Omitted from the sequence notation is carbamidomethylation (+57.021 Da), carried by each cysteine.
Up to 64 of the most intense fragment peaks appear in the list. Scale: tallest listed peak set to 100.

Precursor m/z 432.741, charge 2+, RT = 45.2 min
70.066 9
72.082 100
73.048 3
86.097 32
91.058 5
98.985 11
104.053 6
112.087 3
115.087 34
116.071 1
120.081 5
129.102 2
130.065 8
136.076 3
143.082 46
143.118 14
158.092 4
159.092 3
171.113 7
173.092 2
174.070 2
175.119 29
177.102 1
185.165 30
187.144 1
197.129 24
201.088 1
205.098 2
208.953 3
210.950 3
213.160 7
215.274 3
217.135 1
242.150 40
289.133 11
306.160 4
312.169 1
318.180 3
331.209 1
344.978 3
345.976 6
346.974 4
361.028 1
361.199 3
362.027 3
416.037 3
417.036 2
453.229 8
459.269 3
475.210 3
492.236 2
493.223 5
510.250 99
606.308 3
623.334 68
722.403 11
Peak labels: 175.119 [y1 +R], 306.160 [y2 +M], 453.229 [y3 +F], 510.250 [y4 +G], 623.334 [y5 +L], 312.169 [y5^2], 722.403 [y6 +V], 143.082 [b2 +AA], 242.150 [b3 +V], 158.092 [y1-17], 289.133 [y2-17], 492.236 [y4-18], 493.223 [y4-17], 606.308 [y5-17], 115.087 [a2], 143.118 [int AV-28], 171.113 [int AV], 177.102 [int GF-28], 185.165 [int VL-28], 205.098 [int GF], 213.160 [int VL], 318.180 [int LGF], 72.082 [Imm-V], 86.097 [Imm-L/I], 104.053 [Imm-M], 112.087 [Imm-R-17], 120.081 [Imm-F]
Match: AAVLGFMR
Reliability: 0.99
Mods: none
Share of listed intensity explained: 83%
From protein: 3-ketoacyl-CoA reductase (fabG, Q0REB9)
Protein positions: 176-183
Organism: Frankia alni
Residues the ladder does not order: none

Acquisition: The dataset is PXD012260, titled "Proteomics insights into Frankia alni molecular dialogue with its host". Sample from Frankia alni ACN14a. Conditions of this sample: strain: ACN14a. Proteins were digested with trypsin. Instrument of acquisition: Q Exactive.